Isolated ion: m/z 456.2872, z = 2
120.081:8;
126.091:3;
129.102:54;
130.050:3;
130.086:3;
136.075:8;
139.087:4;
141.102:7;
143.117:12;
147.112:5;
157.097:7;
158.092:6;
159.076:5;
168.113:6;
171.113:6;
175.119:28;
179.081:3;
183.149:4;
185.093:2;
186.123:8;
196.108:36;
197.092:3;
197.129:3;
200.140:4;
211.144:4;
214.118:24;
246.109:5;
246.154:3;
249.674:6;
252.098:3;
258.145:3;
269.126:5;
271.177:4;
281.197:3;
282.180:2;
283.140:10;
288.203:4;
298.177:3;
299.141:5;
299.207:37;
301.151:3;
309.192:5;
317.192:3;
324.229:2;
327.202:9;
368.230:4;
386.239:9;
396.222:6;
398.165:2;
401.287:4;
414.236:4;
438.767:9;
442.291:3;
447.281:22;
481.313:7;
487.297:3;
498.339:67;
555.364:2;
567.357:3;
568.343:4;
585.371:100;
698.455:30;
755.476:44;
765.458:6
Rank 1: [Formyl]-KGLSPLLR - fairly high
Modified residues: formylation on the N-terminus | Mass error: -0.2 ppm | Matched intensity: 81% | Backbone bonds with an ion: 7 of 7 | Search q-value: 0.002 | Measured neutral mass: 910.560 Da | Stretches of unproven order: none
Labelled peaks: a1 = 129.102, internal GL-28 = 143.117, b1 = 157.097, y1-17 = 158.092, internal GL = 171.113, y1 = 175.119, internal PL-28 = 183.149, internal SP = 185.093, a2 = 186.123, b2-18 = 196.108, b2-17 = 197.092, internal PL = 211.144, b2 = 214.118, y4^2+ = 249.674, internal GLS = 258.145, y2-17 = 271.177, y2 = 288.203, internal LSP = 298.177, a3 = 299.207, b3-18 = 309.192, internal PLL = 324.229, b3 = 327.202, a4 = 386.239, b4-18 = 396.222, y3 = 401.287, b4 = 414.236, precursor-18^2+ = 447.281, y4-17 = 481.313, y4 = 498.339, y5-18 = 567.357, y5-17 = 568.343, y5 = 585.371, y6 = 698.455, y7 = 755.476

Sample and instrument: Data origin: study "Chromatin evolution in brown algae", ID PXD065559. Sample conditions: organism: Undaria pinnatifida; medium: Provasoli enriched seawater; extract: acid-extracted histones, in-gel trypsin digest; method: Orbitrap Astral, data-dependent acquisition. Peptides were produced with trypsin as the protease. Precursor fragmentation: HCD.